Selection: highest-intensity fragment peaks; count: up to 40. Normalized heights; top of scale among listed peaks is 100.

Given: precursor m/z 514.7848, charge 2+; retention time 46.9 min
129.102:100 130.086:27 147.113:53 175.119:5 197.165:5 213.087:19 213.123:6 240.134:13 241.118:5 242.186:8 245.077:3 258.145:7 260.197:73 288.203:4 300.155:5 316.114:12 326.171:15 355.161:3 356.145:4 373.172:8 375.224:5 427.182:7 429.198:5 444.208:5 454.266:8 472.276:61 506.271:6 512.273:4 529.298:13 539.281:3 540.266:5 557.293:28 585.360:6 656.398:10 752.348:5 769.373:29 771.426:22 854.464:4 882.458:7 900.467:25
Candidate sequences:
#1 KEDALPDLK 99%
Modified residues: none
Precursor mass error: +0.1 ppm
Bond coverage: 8 of 8
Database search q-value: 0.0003
Protein: Basigin (BSG, A0AAA9SSZ2)
Position in protein: 112-120
Precursor neutral mass: 1027.555 Da
Termini: one end was not made by the enzyme
Marked peaks:
mz,ion
129.10,y1-H2O
130.09,y1-NH3
147.11,y1
213.09,internal-PD
240.13,b2-H2O
241.12,b2-NH3
242.19,y2-H2O
245.08,internal-ED
258.15,b2
260.20,y2
300.16,internal-DAL
316.11,internal-EDA
326.17,internal-LPD
355.16,b3-H2O
356.15,b3-NH3
373.17,b3
375.22,y3
427.18,b4-NH3
429.20,internal-EDAL
444.21,b4
454.27,y4-H2O
472.28,y4
506.27,parent-NH3++
529.30,a5
539.28,b5-H2O
540.27,b5-NH3
557.29,b5
585.36,y5
656.40,y6
752.35,b7-NH3
769.37,b7
771.43,y7
854.46,a8
882.46,b8
900.47,y8

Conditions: Organism: Bos taurus. Recorded for this sample: material: rod outer segment membranes. Digestion: trypsin. Fragment spectra were generated by HCD and measured on Orbitrap Exploris 480.